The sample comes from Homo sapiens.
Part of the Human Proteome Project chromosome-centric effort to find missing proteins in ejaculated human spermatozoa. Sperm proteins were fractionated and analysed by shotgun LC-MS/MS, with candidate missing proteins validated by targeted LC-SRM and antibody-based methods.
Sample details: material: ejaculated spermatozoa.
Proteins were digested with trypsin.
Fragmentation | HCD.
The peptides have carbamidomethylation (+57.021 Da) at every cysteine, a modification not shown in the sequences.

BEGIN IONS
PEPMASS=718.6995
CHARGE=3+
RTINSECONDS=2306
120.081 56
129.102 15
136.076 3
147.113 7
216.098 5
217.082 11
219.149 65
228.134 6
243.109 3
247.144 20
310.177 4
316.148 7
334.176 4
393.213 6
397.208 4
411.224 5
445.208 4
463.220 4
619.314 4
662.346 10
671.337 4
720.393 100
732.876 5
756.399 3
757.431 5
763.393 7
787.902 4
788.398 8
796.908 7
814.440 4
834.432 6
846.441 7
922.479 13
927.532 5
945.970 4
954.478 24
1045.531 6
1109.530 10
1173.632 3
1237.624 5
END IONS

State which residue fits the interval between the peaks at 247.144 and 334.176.
The match is serine (S): gap 87.032, residue mass 87.032.

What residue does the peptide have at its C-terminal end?
K (lysine).

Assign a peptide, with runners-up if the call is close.
FVSEVQNLKGAM[+15.9949]ATGSGSNLK
Probability: 0.99

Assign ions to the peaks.
| m/z | ion |
|---|---|
| 120.081 | immonium F |
| 129.102 | y1-H2O |
| 147.113 | y1 |
| 217.082 | internal SE |
| 219.149 | a2 |
| 228.134 | internal VQ |
| 243.109 | internal QN |
| 247.144 | b2 |
| 316.148 | internal VSE |
| 334.176 | b3 |
| 445.208 | b4-H2O |
| 463.220 | b4 |
| 619.314 | y13++ |
| 662.346 | y7 |
| 732.876 | y15++ |
| 763.393 | y8 |
| 787.902 | y16-H2O++ |
| 788.398 | y16-NH3++ |
| 796.908 | y16++ |
| 814.440 | y17-CH4SO++ |
| 834.432 | y9 |
| 846.441 | y17++ |
| 922.479 | y19-CH4SO++ |
| 945.970 | y19-NH3++ |
| 954.478 | y19++ |
| 1045.531 | y12-CH4SO |
| 1109.530 | y12 |
| 1173.632 | b11 |
| 1237.624 | y13 |

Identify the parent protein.
Protein FAM209B (FAM209B, Q5JX69), residues 126 to 146.

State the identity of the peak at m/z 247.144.
The peak at m/z 247.144 is the ion b2, which here means the first 2 residues (FV), charge 1+.

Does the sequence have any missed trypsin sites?
Cleavage did not occur after K9; the total is 1.

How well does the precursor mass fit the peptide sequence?
Since the calculated m/z is 718.7002, the error works out to -0.9 ppm.